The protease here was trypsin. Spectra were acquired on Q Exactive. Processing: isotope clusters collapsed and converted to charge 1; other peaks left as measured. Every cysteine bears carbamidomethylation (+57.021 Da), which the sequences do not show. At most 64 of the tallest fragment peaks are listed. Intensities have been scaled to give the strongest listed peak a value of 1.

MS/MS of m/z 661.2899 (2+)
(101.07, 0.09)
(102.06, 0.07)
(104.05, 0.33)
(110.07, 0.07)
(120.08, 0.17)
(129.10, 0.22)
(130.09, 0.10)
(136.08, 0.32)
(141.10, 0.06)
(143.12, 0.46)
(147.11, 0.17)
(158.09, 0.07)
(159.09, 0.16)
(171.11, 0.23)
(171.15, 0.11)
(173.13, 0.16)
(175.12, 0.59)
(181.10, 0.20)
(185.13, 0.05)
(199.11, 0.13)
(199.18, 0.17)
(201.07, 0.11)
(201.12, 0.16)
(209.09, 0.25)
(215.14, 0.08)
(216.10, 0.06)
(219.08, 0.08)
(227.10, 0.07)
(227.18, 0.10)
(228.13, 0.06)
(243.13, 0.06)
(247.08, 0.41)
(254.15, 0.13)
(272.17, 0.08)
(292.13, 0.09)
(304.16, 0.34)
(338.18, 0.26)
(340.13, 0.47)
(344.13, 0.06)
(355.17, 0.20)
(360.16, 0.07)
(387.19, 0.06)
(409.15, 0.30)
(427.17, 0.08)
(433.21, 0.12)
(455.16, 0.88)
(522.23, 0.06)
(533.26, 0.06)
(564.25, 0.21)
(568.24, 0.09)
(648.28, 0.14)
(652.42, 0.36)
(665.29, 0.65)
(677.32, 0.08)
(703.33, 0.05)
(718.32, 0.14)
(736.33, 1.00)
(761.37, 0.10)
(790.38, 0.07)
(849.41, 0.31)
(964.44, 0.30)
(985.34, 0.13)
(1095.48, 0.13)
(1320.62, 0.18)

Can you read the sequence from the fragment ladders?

The precursor appears at m/z 661.2899 with charge 2+; its neutral mass is 1320.565 Da.

y series, reading in from the C-terminus, initial value water plus a proton (19.018):
y1 175.12: +156.10 = R
y2 304.16: +129.04 = E
y3 433.21: +129.05 = E
y4 564.25: +131.04 = M
y5 665.29: +101.04 = T
y6 736.33: +71.04 = A
y7 849.41: +113.08 = L/I
y8 964.44: +115.03 = D
y9 1095.48: +131.04 = M
End of the y ladder to MH+: 226.09 = tentatively E + P, order unknown

Putting the steps together: (226.09 Da)MDLATMEER. This is not a full sequence. L = Leu or Ile.

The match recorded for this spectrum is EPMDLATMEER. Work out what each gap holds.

226.09 Da is EP, whose residues add up to 226.095.
Total: 1320.569 Da calculated, 1320.565 Da from the precursor.

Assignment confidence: almost certain
Annotated peaks: {"a1": 102.06, "immonium M": 104.05, "y1-NH3": 158.09, "y1": 175.12, "int. LA": 185.13, "a2": 199.11, "b2-H2O": 209.09, "int. MD-CO": 219.08, "b2": 227.10, "int. MD": 247.08, "y2": 304.16, "b3-H2O": 340.13, "int. PMD": 344.13, "y6-NH3++": 360.16, "y3": 433.21, "b4-H2O": 455.16, "y4": 564.25, "b5-H2O": 568.24, "y5": 665.29, "y6-H2O": 718.32, "y6": 736.33, "y7": 849.41, "y8": 964.44, "y9": 1095.48}